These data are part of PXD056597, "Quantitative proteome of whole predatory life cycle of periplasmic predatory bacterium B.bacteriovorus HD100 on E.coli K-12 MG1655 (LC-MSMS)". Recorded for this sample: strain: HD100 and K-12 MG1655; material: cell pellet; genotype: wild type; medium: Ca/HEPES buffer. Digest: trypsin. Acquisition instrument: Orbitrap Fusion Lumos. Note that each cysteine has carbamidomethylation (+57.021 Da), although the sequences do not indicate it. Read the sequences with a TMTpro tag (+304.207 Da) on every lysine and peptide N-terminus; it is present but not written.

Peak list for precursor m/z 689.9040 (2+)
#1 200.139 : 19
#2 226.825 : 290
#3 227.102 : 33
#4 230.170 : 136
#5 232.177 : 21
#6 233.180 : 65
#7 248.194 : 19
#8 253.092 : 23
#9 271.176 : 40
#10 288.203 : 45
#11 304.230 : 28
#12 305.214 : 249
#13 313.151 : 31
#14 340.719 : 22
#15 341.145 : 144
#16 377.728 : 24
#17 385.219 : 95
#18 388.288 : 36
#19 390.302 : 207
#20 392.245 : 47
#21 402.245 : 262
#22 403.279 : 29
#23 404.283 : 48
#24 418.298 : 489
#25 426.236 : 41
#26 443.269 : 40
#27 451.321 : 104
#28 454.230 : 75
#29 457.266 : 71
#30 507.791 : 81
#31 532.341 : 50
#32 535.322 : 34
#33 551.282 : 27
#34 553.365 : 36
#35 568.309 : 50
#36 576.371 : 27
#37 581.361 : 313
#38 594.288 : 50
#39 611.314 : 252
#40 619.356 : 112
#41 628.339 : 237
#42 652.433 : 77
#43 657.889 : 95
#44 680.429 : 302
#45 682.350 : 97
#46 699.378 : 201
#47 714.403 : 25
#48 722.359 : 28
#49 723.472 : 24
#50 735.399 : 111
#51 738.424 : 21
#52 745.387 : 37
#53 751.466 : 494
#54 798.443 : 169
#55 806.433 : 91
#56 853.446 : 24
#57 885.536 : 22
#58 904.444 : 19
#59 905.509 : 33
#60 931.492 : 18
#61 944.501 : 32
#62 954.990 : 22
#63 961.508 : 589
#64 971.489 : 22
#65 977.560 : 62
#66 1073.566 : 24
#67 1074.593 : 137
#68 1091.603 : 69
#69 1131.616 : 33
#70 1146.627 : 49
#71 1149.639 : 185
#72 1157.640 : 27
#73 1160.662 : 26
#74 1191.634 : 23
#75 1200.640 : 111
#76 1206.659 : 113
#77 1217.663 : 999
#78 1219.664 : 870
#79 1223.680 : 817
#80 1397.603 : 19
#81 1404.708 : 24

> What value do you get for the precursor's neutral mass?
M = (m/z − 1.00728) × 2 = 1377.793 Da.

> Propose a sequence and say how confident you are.
IYVAPENLR (near certain, 99%)

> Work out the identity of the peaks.
288.20 [y2], 402.25 [y3], 628.34 [y5], 699.38 [y6], 798.44 [y7], 961.51 [y8], 418.30 [b1], 581.36 [b2], 680.43 [b3], 751.47 [b4], 977.56 [b6], 1091.60 [b7], 271.18 [y2-NH3], 385.22 [y3-NH3], 611.31 [y5-NH3], 682.35 [y6-NH3], 390.30 [a1], 553.37 [a2], 652.43 [a3], 723.47 [a4], 227.10 [PE internal], 341.15 [PEN internal], 454.23 [PENL internal], 305.21 [whole tag]

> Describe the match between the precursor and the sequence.
The theoretical m/z is 689.9043, which gives an error of -0.5 ppm.

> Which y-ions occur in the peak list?
y2, y3, y5, y6, y7 and y8.

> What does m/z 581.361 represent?
The signal at m/z 581.361 is annotated b2: the first 2 residues (IY), charge 1+.

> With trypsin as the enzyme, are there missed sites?
The peptide contains none.